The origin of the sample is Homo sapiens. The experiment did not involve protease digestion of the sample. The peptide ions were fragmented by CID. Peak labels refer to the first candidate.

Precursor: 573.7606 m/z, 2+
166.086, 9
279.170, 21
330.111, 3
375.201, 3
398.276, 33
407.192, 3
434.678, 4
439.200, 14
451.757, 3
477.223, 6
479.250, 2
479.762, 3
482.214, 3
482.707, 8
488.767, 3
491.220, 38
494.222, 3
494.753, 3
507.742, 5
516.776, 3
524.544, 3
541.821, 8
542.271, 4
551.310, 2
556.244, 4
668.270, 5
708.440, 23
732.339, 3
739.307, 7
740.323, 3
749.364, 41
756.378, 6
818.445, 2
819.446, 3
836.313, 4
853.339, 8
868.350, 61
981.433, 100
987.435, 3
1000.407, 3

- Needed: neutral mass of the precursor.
  (m/z − 1.00728) × 2 = 1145.507 Da.

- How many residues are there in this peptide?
  Peptide length = 9 residues.

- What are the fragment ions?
  y(1) 166.086
y(2) 279.170
y(4) 479.250
y(6) 740.323
b(3) 407.192
b(5) 668.270
b(6) 739.307
b(7) 868.350
b(7)^2 434.678
b(8) 981.433
b(8)^2 491.220
y(8)-H2O 1000.407
b(8)-H2O^2 482.214
b(8)-NH3^2 482.707

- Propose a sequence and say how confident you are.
  KYDNM[Oxidation]AELF
Probability: 99%

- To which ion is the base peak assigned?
  You are looking at b(8) at m/z 981.433, which corresponds to the first 8 residues (KYDNMAEL), charge 1+.